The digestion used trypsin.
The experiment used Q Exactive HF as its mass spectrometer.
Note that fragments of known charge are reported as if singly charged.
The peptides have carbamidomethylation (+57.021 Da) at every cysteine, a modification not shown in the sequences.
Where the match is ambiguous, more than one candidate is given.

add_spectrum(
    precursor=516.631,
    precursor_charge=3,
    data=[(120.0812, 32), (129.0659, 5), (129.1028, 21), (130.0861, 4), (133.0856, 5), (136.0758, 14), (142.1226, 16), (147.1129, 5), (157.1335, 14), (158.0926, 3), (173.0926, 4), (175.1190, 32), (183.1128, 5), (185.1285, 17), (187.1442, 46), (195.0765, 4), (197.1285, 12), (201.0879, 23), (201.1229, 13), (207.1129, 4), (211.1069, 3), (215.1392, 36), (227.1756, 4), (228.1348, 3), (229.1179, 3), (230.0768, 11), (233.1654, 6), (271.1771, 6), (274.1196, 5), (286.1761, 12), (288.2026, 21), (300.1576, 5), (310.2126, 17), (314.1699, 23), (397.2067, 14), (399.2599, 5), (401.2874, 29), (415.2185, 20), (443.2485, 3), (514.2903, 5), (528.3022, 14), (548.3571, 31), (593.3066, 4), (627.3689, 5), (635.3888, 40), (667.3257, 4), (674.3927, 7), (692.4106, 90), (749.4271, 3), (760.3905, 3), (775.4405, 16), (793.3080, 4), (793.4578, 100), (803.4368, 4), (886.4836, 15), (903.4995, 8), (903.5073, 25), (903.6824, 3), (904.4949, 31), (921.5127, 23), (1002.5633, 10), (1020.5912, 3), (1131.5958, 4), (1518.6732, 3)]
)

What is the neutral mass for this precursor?
M = (m/z − 1.00728) × 3 = 1546.871 Da.

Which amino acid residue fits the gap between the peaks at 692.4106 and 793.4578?
With a residue mass of 101.0477, threonine (T) matches the gap of 101.0472.

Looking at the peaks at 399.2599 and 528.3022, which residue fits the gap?
Gap 129.0423: glutamate (E), residue mass 129.0426.

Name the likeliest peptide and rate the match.
  ITLAEVQTGSFILR [99%]

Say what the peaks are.
120.0812 → immonium F
157.1335 → internal-LA-CO
158.0926 → y1-NH3
173.0926 → internal-AE-CO
175.1190 → y1
185.1285 → internal-LA
187.1442 → a2
197.1285 → b2-H2O
201.0879 → internal-AE
201.1229 → internal-EV-CO
211.1069 → internal-EV-H2O
215.1392 → b2
227.1756 → internal-IL
228.1348 → internal-VQ
229.1179 → internal-EV
271.1771 → y2-NH3
286.1761 → internal-TLA
288.2026 → y2
300.1576 → internal-AEV
310.2126 → b3-H2O
314.1699 → internal-LAE
399.2599 → b4
401.2874 → y3
415.2185 → internal-TLAE
528.3022 → b5
548.3571 → y4
627.3689 → b6
635.3888 → y5
674.3927 → y6-H2O
692.4106 → y6
775.4405 → y7-H2O
793.4578 → y7
903.5073 → y8-H2O
904.4949 → y8-NH3
921.5127 → y8
1002.5633 → y9-H2O
1020.5912 → y9

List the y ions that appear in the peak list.
y1, y2, y3, y4, y5, y6, y7, y8 and y9.

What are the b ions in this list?
b2, b4, b5 and b6.